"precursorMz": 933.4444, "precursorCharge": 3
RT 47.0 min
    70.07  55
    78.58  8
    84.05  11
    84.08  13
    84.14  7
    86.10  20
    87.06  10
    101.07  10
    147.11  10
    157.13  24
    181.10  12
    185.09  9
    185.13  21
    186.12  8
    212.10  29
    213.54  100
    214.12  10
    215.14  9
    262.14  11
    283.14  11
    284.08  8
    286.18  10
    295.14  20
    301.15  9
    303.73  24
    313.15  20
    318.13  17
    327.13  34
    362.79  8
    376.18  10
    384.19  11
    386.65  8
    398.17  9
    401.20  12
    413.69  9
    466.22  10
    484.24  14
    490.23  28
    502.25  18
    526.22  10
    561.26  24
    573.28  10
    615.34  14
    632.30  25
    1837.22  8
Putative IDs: {"ALTDTLAGNAPTNPNDAQTAGTAAANNDK": "highly likely"}
Precursor error: -0.0 ppm
Share of listed intensity explained: 63%
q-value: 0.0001
Neutral mass: 2797.311 Da
Order not shown by the fragments: A1-L2, A7-A23
Ions assigned: P immonium 70.07, int. PND 327.13, y4 490.23, y6 632.30, a2 157.13, y5 561.26, b2 185.13, int. PTN 313.15, int. PTN-H2O 295.14, L/I immonium 86.10, b5 502.25, int. TDT 318.13, b5-H2O 484.24, b6 615.34, K-NH3 immonium 84.08, b4 401.20, y2 262.14, int. NAPT 384.19, int. NAP 283.14, Q-NH3 immonium 84.05, Q immonium 101.07, y1 147.11, y3 376.18, N immonium 87.06, b3 286.18, int. AAA 214.12, int. AQT 301.15, int. PNDA 398.17

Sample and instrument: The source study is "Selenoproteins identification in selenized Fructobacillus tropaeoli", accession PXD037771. Sample organism: Fructobacillus tropaeoli. The peptides result from digestion with trypsin. The mass spectrometer used was Q Exactive HF, with HCD as the fragmentation method.